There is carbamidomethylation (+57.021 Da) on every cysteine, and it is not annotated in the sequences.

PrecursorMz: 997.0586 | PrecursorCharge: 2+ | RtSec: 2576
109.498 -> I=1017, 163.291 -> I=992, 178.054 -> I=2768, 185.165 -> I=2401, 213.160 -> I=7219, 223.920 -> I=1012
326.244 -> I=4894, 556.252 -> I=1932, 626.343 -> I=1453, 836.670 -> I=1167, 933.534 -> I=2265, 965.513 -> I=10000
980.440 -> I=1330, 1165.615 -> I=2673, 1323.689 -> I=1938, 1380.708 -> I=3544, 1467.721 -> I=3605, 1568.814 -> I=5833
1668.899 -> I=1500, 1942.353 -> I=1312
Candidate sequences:
#1 IVLVTSGGTTVPLEHNTVR | very likely, 90%
Modified residues: none; Cleavages seen: 8 of 18; Residues whose order the peaks leave open: I1-V2, T5-S6, G8-T9, T10-V11, P12-E14, H15-R19
Peak identities:
185.17,a2+
213.16,b2+
326.24,b3+
626.34,y5+
965.51,y8+
1165.62,y10+
1323.69,y12+
1380.71,y13+
1568.81,y15+

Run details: The protein sample was treated with trypsin for digestion. Instrument: Q Exactive (fragmentation by HCD).